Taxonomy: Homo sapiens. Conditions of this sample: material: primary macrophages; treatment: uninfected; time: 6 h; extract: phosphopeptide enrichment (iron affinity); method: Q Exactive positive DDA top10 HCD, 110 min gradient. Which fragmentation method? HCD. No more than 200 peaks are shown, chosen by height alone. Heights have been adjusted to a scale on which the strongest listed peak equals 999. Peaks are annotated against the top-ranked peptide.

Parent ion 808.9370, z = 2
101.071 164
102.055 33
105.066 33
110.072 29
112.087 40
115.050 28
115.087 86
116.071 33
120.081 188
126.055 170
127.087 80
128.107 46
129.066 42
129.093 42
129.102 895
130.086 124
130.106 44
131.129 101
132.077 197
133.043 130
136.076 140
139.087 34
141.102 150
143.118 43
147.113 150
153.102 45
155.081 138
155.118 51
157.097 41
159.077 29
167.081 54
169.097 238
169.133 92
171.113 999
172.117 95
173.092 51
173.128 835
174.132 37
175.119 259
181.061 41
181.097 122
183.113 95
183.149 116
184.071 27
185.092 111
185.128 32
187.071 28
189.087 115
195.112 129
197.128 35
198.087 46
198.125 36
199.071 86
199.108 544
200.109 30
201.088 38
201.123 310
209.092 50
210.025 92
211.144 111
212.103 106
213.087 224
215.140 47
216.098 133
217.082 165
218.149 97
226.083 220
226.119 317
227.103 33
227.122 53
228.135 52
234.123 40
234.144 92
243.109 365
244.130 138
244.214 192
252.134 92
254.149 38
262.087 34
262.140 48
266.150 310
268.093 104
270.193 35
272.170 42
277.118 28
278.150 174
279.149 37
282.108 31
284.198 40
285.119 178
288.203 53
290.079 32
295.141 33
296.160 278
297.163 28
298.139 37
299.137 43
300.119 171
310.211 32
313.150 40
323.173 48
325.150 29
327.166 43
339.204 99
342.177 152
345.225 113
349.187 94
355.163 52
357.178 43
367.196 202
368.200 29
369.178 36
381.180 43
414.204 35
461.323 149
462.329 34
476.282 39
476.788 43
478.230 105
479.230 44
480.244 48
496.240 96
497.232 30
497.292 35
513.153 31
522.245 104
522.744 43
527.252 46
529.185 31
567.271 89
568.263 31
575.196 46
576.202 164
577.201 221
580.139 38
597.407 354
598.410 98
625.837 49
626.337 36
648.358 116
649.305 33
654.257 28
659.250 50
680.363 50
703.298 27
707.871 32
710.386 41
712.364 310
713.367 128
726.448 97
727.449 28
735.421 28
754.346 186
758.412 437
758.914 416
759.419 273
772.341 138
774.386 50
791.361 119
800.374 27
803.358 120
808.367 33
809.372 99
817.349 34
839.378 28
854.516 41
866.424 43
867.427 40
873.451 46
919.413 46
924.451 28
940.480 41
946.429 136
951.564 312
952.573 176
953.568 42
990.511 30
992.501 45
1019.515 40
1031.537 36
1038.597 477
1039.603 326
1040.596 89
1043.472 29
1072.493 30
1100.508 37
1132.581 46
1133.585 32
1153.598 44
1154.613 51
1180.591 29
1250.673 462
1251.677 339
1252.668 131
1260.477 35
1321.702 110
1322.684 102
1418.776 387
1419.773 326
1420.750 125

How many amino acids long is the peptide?
Its length is 15 residues.

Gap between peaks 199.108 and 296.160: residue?
Subtraction gives 97.052, which matches the residue mass of proline (P) (97.053).

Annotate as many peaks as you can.
| m/z | ion |
|---|---|
| 175.12 | y1 |
| 288.20 | y2 |
| 597.41 | y5 |
| 726.45 | y6 |
| 854.52 | y7 |
| 951.56 | y8 |
| 476.28 | y8++ |
| 1038.60 | y9 |
| 1250.67 | y11 |
| 625.84 | y11++ |
| 1321.70 | y12 |
| 1418.78 | y13 |
| 758.41 | y14++ |
| 199.11 | b2 |
| 296.16 | b3 |
| 367.20 | b4 |
| 270.19 | y2-H2O |
| 181.10 | b2-H2O |
| 278.15 | b3-H2O |
| 349.19 | b4-H2O |
| 171.11 | a2 |
| 339.20 | a4 |
| 266.15 | int PPA |
| 282.11 | int PDS-H2O |
| 295.14 | int SPQ-H2O |
| 300.12 | int PDS |
| 310.21 | int PLV |
| 313.15 | int SPQ |
| 355.16 | int PQE |
| 478.23 | int PPAPD |
| 101.07 | immonium Q |
| 102.06 | immonium E |
| 112.09 | immonium R-NH3 |
| 172.12 | a2 M+1 |
| 200.11 | b2 M+1 |
| 297.16 | b3 M+1 |
| 368.20 | b4 M+1 |
| 476.79 | y8++ M+1 |
| 479.23 | int PPAPD M+1 |
| 598.41 | y5 M+1 |
| 626.34 | y11++ M+1 |
| 727.45 | y6 M+1 |
| 758.91 | y14++ M+1 |
| 759.42 | y14++ M+2 |
| 952.57 | y8 M+1 |
| 953.57 | y8 M+2 |
| 1039.60 | y9 M+1 |
| 1251.68 | y11 M+1 |
| 1419.77 | y13 M+1 |

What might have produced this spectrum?
TPPAPDSPQEPLVLR
Confidence: 99%

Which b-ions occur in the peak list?
b2, b3 and b4.

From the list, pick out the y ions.
y1, y2, y5, y6, y7, y8, y9, y11, y12, y13 and y14.

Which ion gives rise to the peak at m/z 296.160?
It is b3 at m/z 296.160: the first 3 residues (TPP), charge 1+.